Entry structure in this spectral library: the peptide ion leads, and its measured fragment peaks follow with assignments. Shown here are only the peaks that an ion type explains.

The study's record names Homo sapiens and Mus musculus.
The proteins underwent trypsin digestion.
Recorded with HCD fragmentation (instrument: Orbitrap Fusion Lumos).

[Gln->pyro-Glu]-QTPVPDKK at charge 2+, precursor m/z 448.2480
683.409:13.3 [y6]; 586.356:5.7 [y5]; 487.288:100.0 [y4]; 469.278:6.1 [y4-H2O]; 439.243:3.6 [parent-H2O++]; 409.209:9.0 [b4]; 390.235:3.9 [y3]; 381.214:10.9 [a4]; 342.208:11.0 [y6++]; 341.182:11.4 [int. PDK];
310.140:15.4 [b3]; 292.130:16.4 [b3-H2O]; 275.208:30.1 [y2]; 257.198:2.6 [y2-H2O]; 244.129:2.6 [int. DK]; 213.087:6.1 [b2]; 197.129:15.5 [int. PV]; 185.092:5.4 [a2]; 169.134:48.7 [int. PV-CO]; 147.113:8.8 [y1]
Confidence: 99%

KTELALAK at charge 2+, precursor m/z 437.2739
745.445:100.0 [y7]; 727.435:15.1 [b7]; 656.398:13.6 [b6]; 644.398:38.5 [y6]; 639.372:4.3 [b6-NH3]; 638.387:4.1 [b6-H2O]; 626.387:4.5 [y6-H2O]; 543.314:12.1 [b5]; 526.287:6.6 [b5-NH3]; 515.357:18.3 [y5];
428.760:37.6 [parent-NH3++]; 428.269:12.4 [parent-H2O++]; 427.255:4.1 [int. ELAL]; 415.219:17.8 [int. TELA]; 402.271:13.5 [y4]; 344.182:9.5 [int. TEL]; 331.234:11.8 [y3]; 314.171:6.6 [int. ELA]; 231.098:4.9 [int. TE]; 230.150:3.8 [b2];
218.150:21.1 [y2]; 213.123:4.4 [b2-NH3]; 200.139:6.3 [y2-H2O]; 185.129:5.5 [int. LA]; 147.113:60.9 [y1]
Confidence: 99%